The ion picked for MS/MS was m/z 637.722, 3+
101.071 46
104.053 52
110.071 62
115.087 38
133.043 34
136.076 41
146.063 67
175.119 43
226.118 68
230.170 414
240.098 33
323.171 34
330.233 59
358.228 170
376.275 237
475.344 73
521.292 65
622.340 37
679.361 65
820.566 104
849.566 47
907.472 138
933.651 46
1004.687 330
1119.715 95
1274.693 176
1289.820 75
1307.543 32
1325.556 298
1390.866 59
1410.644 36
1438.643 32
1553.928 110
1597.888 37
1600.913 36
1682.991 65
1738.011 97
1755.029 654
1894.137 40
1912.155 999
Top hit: [TMT6plex]-QYTGIN[Deamidated]AISK[TMT6plex]K[TMT6plex], 0.99
Mods: a TMT 6/10/11-plex tag on the N-terminus, deamidation on N6, a TMT 6/10/11-plex tag on K10 and a TMT 6/10/11-plex tag on K11 | Matched intensity: 41% | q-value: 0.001 | From protein: Actin-related protein 3 (ACTR3, P61158) | Measured neutral mass: 1910.144 Da
Annotation:
101.071	immonium Q
136.076	immonium Y
230.170	whole tag
330.233	a1
358.228	b1
376.275	y1
521.292	b2
622.340	b3
679.361	b4
820.566	y3
907.472	b6
933.651	y4
1004.687	y5
1119.715	y6
1289.820	y8
1390.866	y9
1553.928	y10

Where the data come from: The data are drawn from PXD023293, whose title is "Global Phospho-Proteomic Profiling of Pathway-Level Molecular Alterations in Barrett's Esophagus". Organism: Homo sapiens. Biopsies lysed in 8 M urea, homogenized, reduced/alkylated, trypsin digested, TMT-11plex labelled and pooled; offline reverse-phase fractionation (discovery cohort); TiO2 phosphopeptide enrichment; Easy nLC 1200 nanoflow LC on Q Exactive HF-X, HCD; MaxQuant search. Digestion was done with trypsin. Run on Q Exactive HF-X. Where isotope peaks gave a fragment's charge, it was converted to its singly charged m/z.